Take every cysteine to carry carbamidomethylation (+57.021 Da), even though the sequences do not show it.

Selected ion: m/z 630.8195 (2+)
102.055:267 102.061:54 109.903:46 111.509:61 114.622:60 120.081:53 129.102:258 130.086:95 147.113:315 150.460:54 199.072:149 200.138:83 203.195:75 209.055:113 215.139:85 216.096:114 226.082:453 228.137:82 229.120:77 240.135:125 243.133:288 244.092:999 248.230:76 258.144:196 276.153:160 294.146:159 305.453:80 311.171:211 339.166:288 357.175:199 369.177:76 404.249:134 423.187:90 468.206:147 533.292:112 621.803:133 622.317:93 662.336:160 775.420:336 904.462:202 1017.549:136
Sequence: ENLELEEKEK
Estimated confidence: very high
Share of listed intensity explained: 72%; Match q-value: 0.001; Residues the ladder does not order: E1-N2
Fragment matches:
y1	147.113
y2	276.153
y3	404.249
y4	533.292
y5	662.336
y6	775.420
y7	904.462
y8	1017.549
b2	244.092
b3	357.175
y1-18	129.102
y1-17	130.086
y2-18	258.144
b2-18	226.082
b3-18	339.166
b4-18	468.206
a1	102.055
a2	216.096
internal-LE-28	215.139
internal-LE	243.133

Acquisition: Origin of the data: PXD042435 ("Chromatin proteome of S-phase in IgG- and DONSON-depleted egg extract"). Species of origin: Xenopus laevis. The peptides result from digestion with trypsin. Spectra were acquired on Orbitrap Fusion Lumos.